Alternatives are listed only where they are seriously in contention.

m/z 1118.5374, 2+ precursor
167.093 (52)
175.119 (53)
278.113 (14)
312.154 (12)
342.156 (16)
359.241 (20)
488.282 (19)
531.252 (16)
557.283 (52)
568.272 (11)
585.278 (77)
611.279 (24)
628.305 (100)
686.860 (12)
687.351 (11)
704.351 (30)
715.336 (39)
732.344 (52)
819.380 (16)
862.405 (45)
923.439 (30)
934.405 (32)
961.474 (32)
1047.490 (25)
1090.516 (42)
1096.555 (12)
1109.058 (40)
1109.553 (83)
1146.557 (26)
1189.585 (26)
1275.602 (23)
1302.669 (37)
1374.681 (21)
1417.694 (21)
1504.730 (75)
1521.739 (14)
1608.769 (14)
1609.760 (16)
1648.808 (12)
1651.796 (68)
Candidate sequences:
1. YGGLH(+57.02)FSDLVEVFSPPGSDR (0.85)
2. another sequence or form (0.15)
Mods: carbamidomethylation on H5
Precursor mass error: +0.3 ppm
Explained intensity: 77%
Cleavages seen: 14 of 19
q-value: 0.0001
Measured neutral mass: 2235.060 Da
Fragment matches:
y1	175.119
b3	278.113
int(H(+57.02)F)	342.156
y5	531.252
a5	557.283
b5	585.278
y6-17	611.279
y6	628.305
a6	704.351
y7	715.336
b6	732.344
b7	819.380
y8	862.405
y16^2	923.439
b8	934.405
y9	961.474
b9	1047.490
y10	1090.516
b10	1146.557
y11	1189.585
b11	1275.602
y12	1302.669
y13	1417.694
y14	1504.730
b13	1521.739
b14	1608.769
b14 isotope	1609.760
y15	1651.796

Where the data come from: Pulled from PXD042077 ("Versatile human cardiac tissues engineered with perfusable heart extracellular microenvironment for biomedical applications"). Sampled organism(s): Sus scrofa domesticus. Conditions of this sample: material: decellularized heart extracellular matrix hydrogel. Enzyme: trypsin. Instrument: Q Exactive HF; fragmentation: HCD.